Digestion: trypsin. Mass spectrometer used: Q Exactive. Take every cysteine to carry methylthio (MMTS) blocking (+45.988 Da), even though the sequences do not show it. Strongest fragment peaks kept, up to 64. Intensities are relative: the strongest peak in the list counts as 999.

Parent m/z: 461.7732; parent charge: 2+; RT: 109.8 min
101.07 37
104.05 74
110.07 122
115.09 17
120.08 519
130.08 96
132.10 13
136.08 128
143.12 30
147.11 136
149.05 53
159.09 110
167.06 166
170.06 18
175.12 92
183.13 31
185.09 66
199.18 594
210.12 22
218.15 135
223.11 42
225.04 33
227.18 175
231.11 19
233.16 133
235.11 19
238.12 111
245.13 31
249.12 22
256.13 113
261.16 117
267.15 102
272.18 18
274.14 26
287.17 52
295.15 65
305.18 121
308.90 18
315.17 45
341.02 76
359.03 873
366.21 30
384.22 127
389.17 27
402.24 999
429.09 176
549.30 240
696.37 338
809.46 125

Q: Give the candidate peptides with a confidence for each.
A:
1. ILFFPSAK (99%)

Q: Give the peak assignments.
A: {"Imm-F": 120.08, "y(1)": 147.11, "PS internal": 185.09, "a(2)": 199.18, "y(2)": 218.15, "b(2)": 227.18, "LF-CO internal": 233.16, "PSA-H2O internal": 238.12, "FP internal": 245.13, "PSA internal": 256.13, "LF internal": 261.16, "FF-CO internal": 267.15, "y(3)-H2O": 287.17, "FF internal": 295.15, "y(3)": 305.18, "y(4)-H2O": 384.22, "y(4)": 402.24, "y(5)": 549.30, "y(6)": 696.37, "y(7)": 809.46}

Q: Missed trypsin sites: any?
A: No.

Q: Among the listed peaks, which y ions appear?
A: y1, y2, y3, y4, y5, y6 and y7.

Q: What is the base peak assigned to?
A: The identity of the m/z 402.24 peak is y(4): the last 4 residues (PSAK), charge 1+.